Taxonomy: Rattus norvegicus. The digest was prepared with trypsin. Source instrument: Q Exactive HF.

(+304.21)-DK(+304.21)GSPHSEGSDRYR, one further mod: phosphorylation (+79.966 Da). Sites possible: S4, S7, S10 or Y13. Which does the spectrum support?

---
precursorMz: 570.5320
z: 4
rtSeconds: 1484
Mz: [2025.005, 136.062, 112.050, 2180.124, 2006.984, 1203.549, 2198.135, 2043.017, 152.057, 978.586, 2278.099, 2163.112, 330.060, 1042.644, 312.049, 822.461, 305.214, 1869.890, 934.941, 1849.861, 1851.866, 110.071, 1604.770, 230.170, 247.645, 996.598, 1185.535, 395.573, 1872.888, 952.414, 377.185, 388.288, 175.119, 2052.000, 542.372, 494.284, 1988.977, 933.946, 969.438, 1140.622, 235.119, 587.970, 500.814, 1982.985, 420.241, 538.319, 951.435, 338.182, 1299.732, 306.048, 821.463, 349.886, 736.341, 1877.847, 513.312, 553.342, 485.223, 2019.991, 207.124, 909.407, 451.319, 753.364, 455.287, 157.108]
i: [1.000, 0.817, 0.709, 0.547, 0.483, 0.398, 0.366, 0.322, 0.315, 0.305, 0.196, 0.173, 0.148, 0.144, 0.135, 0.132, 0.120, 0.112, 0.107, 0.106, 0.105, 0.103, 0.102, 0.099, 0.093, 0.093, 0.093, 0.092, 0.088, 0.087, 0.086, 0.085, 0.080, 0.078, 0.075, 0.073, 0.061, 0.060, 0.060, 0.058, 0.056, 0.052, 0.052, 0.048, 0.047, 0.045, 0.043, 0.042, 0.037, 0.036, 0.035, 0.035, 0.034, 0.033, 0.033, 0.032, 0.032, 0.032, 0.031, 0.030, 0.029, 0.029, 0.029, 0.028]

The ions y8^2+ at 485.223, y8 at 969.438 and y10 at 1203.549 fit S4 and not S7. S4 accounts for y6^2+ at 377.185, y8 at 969.438 and y10 at 1203.549, which S10 cannot do. Looking at y3^2+ at 247.645, y6^2+ at 377.185 and y10 at 1203.549, the match is with S4, not with Y13. Answer: S4 ((+304.21)-DK(+304.21)GS(+79.97)PHSEGSDRYR).

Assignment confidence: 99%
Peak assignments:
ion	m/z
y1	175.119
y2	338.182
y3	494.284
y3^2+	247.645
y6	753.364
y6^2+	377.185
y8	969.438
y8^2+	485.223
y10	1203.549
b1	420.241
b3^2+	455.287
y1-H2O	157.108
y6-NH3	736.341
y8-H2O	951.435
y8-NH3	952.414
y10-H2O	1185.535
b4-H3PO4	978.586
b5-H3PO4^2+	538.319
b7-H3PO4	1299.732
immonium H	110.071
whole tag	305.214